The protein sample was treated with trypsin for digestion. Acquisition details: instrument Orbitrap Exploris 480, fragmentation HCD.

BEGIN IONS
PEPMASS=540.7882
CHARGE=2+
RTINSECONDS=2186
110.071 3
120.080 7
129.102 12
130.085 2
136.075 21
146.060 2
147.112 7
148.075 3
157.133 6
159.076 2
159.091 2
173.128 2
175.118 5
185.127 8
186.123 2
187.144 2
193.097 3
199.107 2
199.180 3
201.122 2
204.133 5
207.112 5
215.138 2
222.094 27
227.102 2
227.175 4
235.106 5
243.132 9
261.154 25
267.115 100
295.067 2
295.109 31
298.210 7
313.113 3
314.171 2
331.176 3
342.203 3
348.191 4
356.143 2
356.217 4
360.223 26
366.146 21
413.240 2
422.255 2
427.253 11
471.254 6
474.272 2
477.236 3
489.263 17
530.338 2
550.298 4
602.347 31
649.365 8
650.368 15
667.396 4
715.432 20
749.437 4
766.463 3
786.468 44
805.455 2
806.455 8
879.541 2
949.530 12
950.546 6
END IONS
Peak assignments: 147.11 is y1 +K | 204.13 is y2 +G | 261.15 is y3 +G | 360.22 is y4 +V | 489.26 is y5 +E | 602.35 is y6 +I | 715.43 is y7 +I | 786.47 is y8 +A | 949.53 is y9 +Y | 295.11 is b2 +MY | 366.15 is b3 +A | 129.10 is y1-H2O | 130.09 is y1-NH3 | 186.12 is y2-H2O | 471.25 is y5-H2O | 267.12 is a2 | 157.13 is int(AI-CO) | 185.13 is int(AI) | 199.18 is int(II-CO) | 207.11 is int(YA-CO) | 215.14 is int(IE-CO) | 227.18 is int(II) | 235.11 is int(YA) | 243.13 is int(IE) | 298.21 is int(AII) | 342.20 is int(IEV) | 348.19 is int(YAI) | 356.22 is int(IIE) | 427.25 is int(AIIE) | 136.08 is Y immonium
Sequences that fit:
- MYAIIEVGGK | 0.99
Modifications: none; Calculated monoisotopic mass: 1079.5685 Da; Precursor error: -6.2 ppm; Intensity explained: 76%; Stretches of unproven order: none